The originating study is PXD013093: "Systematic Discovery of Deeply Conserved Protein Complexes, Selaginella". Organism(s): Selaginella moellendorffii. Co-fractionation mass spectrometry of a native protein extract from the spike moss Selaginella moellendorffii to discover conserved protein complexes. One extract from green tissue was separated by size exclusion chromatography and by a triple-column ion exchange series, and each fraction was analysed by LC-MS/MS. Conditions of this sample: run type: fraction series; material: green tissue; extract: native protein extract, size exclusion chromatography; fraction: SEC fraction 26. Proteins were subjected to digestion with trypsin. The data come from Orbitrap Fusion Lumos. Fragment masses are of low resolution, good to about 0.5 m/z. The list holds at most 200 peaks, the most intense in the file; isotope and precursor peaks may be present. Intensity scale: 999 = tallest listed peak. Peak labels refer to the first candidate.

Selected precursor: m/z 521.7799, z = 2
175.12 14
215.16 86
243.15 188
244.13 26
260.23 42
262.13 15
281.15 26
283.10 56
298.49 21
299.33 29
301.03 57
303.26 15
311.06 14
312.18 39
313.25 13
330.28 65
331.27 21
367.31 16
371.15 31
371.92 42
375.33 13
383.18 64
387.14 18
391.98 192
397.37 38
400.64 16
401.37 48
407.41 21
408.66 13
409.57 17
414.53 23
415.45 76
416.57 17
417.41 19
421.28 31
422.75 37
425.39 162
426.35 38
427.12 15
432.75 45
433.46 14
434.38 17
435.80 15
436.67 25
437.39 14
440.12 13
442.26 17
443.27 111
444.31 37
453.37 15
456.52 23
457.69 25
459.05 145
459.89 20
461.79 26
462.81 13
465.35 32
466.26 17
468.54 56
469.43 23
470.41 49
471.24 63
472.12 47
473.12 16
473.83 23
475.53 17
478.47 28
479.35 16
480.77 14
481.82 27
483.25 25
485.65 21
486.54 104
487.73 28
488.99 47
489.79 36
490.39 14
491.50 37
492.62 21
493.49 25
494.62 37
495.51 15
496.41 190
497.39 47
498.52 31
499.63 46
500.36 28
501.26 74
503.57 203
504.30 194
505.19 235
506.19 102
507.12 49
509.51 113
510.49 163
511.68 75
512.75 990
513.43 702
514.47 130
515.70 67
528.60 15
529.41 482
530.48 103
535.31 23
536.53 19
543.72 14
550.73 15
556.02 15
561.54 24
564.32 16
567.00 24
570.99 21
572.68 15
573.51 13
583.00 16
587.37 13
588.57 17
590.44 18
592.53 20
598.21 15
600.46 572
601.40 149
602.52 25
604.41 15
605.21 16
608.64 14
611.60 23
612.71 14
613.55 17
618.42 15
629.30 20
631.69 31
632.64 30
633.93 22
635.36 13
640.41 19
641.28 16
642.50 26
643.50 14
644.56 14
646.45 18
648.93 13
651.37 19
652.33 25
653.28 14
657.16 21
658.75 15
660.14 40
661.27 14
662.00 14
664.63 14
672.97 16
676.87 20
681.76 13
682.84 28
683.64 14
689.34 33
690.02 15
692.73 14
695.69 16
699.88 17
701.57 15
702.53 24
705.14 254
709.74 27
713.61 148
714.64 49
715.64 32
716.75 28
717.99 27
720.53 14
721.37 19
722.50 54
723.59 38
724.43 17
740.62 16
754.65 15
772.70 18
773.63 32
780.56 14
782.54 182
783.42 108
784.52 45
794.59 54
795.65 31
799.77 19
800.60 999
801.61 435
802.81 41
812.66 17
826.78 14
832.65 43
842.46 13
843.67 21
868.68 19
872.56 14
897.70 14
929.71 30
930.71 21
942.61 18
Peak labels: y4 = 529.41, y5 +A = 600.46, y6 +I = 713.61, y7 +S = 800.60, b2 +IE = 243.15, b3 +S = 330.28, b4 +I = 443.27, b6 +AP = 611.60, y7-H2O = 782.54, y7-H2O(2+) = 391.98, b4-H2O = 425.39, b5-H2O = 496.41, b7-NH3 = 722.50, a2 = 215.16, precursor-H2O(2+) = 512.75, b4-H2O isotope = 426.35, b4 isotope = 444.31, b5-H2O isotope = 497.39, y4 isotope = 530.48, y5 isotope = 601.40, y6 isotope = 714.64, y7-H2O isotope = 783.42, y7 isotope = 801.61
Best candidate: IESIAPQER (firm)
Precursor mass error: -0.2 ppm | Bond coverage: 5 of 8 | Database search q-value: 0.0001 | Order taken from the database: I1-E2, Q7-R9